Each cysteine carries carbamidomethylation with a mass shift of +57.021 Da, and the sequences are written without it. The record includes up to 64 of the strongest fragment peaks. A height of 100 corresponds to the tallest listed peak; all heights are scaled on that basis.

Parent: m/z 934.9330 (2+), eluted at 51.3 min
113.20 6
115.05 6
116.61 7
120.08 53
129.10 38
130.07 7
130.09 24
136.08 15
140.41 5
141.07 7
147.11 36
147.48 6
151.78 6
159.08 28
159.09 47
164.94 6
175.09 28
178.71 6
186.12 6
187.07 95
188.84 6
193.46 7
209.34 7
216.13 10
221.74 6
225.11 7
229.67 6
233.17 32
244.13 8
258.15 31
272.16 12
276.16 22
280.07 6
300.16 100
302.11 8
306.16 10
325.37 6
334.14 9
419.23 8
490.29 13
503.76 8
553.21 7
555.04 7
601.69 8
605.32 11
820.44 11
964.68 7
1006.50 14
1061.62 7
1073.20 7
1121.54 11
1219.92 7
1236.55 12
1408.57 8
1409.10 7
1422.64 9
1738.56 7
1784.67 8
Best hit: GELFWDDGESKDTIEK, confident, 99%
Formula: C82H121N19O31; Calculated mass: 1867.8476 Da; Matched intensity: 67%; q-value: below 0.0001; Protein's organism: Mus musculus
What each peak is: 120.08: F immonium, 129.10: y1-H2O, 130.09: y1-NH3, 147.11: y1, 159.08: a2, 159.09: W immonium, 187.07: b2, 216.13: int SK, 244.13: int KD, 258.15: y2-H2O, 272.16: a3, 276.16: y2, 300.16: b3, 302.11: int WD, 490.29: y4, 503.76: y9^2, 605.32: y5, 820.44: y7, 1006.50: y9, 1121.54: y10, 1236.55: y11, 1422.64: y12

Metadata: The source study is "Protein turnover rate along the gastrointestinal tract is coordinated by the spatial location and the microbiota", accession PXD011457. Sample from Mus musculus. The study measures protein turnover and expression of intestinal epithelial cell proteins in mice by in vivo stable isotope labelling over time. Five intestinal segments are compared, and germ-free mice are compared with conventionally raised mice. Conditions of this sample: fraction: SAX fraction pH 3. The proteins were cleaved with trypsin. Which fragmentation method? HCD.